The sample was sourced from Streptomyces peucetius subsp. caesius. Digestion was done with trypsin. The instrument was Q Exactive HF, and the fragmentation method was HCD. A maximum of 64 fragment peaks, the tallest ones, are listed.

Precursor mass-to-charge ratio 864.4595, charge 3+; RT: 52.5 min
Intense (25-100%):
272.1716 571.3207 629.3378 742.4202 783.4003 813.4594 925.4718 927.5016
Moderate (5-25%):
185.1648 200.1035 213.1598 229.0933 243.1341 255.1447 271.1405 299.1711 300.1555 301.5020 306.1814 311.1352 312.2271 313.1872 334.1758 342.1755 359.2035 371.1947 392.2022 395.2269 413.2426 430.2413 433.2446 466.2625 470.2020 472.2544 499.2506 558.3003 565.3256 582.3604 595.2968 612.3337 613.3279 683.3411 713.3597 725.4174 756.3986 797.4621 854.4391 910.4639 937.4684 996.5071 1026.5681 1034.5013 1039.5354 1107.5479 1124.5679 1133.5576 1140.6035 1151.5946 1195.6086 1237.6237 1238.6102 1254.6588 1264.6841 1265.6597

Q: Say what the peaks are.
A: 272.1716 = y2 +PR, 359.2035 = y3 +S, 430.2413 = y4 +A, 558.3003 = y5 +Q, 629.3378 = y6 +A, 742.4202 = y7 +I, 813.4594 = y8 +A, 927.5016 = y9 +N, 1026.5681 = y10 +V, 1140.6035 = y11 +N, 1254.6588 = y12 +N, 413.2426 = b4, 612.3337 = b6 +AQ, 725.4174 = b7 +I, 1039.5354 = b10 +ENA, 255.1447 = y2-17, 342.1755 = y3-17, 271.1405 = y5-17^2, 910.4639 = y9-17, 1237.6237 = y12-17, 925.4718 = y18-17^2, 395.2269 = b4-18, 466.2625 = b5-18, 200.1035 = int. AQ, 229.0933 = int. NN, 243.1341 = int. IE, 299.1711 = int. QGL, 300.1555 = int. GIE, 313.1872 = int. AQI, 371.1947 = int. QIE

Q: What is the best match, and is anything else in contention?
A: IGIEAQIENAQGLNNVNAIAQASPR
How sure: almost certain, 98%

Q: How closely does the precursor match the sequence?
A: Computed m/z 864.4561, giving +4.0 ppm error.